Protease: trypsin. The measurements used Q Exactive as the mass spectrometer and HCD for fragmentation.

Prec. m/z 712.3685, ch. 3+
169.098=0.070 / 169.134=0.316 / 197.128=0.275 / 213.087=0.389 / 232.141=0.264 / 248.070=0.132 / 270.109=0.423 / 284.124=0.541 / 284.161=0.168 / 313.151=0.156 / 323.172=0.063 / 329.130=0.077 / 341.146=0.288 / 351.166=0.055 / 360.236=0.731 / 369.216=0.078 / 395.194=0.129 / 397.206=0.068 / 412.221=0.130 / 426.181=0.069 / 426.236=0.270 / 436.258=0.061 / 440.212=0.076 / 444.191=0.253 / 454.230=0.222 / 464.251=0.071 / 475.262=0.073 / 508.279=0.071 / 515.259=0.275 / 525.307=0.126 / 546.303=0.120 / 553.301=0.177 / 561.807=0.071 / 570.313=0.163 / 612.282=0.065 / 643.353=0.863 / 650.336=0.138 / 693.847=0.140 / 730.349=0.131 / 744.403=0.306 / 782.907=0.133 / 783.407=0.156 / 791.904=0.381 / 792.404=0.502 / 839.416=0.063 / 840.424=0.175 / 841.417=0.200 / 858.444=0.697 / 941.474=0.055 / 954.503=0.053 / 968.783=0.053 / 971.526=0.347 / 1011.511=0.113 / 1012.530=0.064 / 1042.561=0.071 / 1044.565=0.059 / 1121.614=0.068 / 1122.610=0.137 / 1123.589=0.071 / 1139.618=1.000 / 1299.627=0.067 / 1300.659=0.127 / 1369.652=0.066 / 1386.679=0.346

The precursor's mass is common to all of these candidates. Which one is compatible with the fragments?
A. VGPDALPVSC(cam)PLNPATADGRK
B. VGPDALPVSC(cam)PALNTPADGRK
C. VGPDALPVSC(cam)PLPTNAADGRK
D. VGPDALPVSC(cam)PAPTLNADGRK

B, which is VGPDALPVSC(cam)PALNTPADGRK. Matched b and y ion counts: 14 for A, 18 for B, 14 for C and 15 for D.

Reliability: 99%
Peak labels:
PA internal 169.10
PV-CO internal 169.13
PV internal 197.13
PD internal 213.09
SC(cam) internal 248.07
GPD internal 270.11
PDA internal 284.12
PVS internal 284.16
NTP internal 313.15
C(cam)PA internal 329.13
GPDA internal 341.15
b4-H2O 351.17
y3 360.24
PDAL internal 397.21
a5 412.22
LNTP internal 426.24
b5 440.21
PVSC(cam) internal 444.19
y4 475.26
a6 525.31
y5 546.30
b6 553.30
y11-NH3^2+ 561.81
y11^2+ 570.31
PVSC(cam)PA internal 612.28
y6 643.35
y12^2+ 650.34
y13^2+ 693.85
y7 744.40
y15-H2O^2+ 782.91
y15-H2O^2+ M+1 783.41
y15^2+ 791.90
y15^2+ M+1 792.40
y8-H2O 840.42
y8-NH3 841.42
y8 858.44
y18^2+ 941.47
y9-NH3 954.50
y9 971.53
y10 1042.56
y11-H2O 1121.61
y11 1139.62
y12 1299.63
y13-NH3 1369.65
y13 1386.68